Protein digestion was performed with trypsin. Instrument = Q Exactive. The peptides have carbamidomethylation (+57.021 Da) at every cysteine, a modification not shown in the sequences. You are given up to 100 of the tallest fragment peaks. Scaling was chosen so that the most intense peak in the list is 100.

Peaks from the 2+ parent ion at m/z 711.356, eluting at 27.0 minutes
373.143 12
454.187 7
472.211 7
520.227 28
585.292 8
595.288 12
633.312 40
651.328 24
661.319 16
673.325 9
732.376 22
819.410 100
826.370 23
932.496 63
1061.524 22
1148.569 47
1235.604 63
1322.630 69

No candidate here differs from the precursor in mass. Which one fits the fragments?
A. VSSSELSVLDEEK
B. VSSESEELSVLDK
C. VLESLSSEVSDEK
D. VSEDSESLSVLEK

VSSSELSVLDEEK, choice A. Series b and y, matched ions: 9 for A, 4 for B, 1 for C and 2 for D.

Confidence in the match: 99%
Marked peaks:
mz,ion
472.211,b5-H2O
520.227,y4
585.292,b6-H2O
633.312,y5
732.376,y6
819.410,y7
932.496,y8
1061.524,y9
1148.569,y10
1235.604,y11
1322.630,y12